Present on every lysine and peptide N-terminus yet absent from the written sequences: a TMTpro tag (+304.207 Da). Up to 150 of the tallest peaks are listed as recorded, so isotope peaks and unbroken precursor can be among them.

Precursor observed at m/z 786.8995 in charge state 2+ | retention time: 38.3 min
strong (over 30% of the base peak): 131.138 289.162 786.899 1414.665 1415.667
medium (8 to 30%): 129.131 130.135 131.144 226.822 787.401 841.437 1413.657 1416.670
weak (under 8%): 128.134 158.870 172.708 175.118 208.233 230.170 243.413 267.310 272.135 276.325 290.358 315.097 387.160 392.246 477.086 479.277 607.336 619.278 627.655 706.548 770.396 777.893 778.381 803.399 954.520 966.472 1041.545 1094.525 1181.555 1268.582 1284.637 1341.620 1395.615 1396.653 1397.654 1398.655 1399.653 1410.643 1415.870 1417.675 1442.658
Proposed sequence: SSQYAISGADNR
Probability: 0.99
Formula: C59[13C]7H106N18[15N]2O24; Monoisotopic mass: 1571.7864 Da; Error: -1.3 ppm; Bonds covered: 9 of 11; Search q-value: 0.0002; Species: Bdellovibrio bacteriovorus; Neutral mass: 1571.784 Da
Explained peaks:
* 128.13 = reporter ion
* 129.13 = reporter ion
* 130.14 = reporter ion
* 131.14 = reporter ion
* 131.14 = reporter ion
* 175.12 = y1
* 272.14 = y2-17
* 289.16 = y2
* 387.16 = y3-17
* 392.25 = b1
* 479.28 = b2
* 607.34 = b3
* 619.28 = y6
* 770.40 = b4
* 777.89 = precursor-18^2
* 778.38 = precursor-17^2
* 786.90 = precursor^2
* 787.40 = precursor^2 13C
* 803.40 = y8
* 841.44 = b5
* 954.52 = b6
* 966.47 = y9
* 1041.55 = b7
* 1094.53 = y10
* 1181.56 = y11
* 1284.64 = b10

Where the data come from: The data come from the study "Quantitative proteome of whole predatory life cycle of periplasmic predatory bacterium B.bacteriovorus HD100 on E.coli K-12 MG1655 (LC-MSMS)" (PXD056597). The origin of the sample is Bdellovibrio bacteriovorus HD100. Experimental condition: strain: HD100 and K-12 MG1655; material: cell pellet; genotype: wild type; medium: Ca/HEPES buffer. The protease here was trypsin. Tandem mass spectra were obtained on Orbitrap Fusion Lumos.